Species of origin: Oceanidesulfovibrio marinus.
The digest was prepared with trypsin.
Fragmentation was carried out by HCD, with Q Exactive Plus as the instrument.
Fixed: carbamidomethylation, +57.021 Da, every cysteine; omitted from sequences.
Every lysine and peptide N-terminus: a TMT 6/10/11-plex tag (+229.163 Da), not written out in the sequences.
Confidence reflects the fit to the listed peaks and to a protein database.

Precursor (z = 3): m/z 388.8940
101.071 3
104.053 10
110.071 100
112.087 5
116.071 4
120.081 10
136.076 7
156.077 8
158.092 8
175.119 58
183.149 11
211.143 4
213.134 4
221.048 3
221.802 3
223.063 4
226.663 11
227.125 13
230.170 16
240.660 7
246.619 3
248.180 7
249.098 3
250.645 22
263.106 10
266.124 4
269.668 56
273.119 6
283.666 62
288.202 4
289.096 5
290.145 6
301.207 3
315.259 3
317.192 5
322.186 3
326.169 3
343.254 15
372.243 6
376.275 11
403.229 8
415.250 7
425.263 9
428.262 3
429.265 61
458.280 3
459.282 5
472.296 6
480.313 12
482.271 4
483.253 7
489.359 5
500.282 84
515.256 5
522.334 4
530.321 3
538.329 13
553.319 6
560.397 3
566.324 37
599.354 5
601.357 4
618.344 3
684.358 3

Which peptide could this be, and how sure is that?
AAGHVPIDR [0.99]

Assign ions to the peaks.
175.119 is y1 | 290.145 is y2 | 403.229 is y3 | 500.282 is y4 | 250.645 is y4^2 | 599.354 is y5 | 301.207 is b1 | 372.243 is b2 | 429.265 is b3 | 566.324 is b4 | 283.666 is b4^2 | 158.092 is y1-17 | 273.119 is y2-17 | 482.271 is y4-18 | 483.253 is y4-17 | 538.329 is a4 | 183.149 is internal-PI-28 | 211.143 is internal-PI | 266.124 is internal-AGH | 326.169 is internal-PID | 110.071 is immonium H | 112.087 is immonium R-17 | 230.170 is tag ion

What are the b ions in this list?
b1, b2, b3 and b4.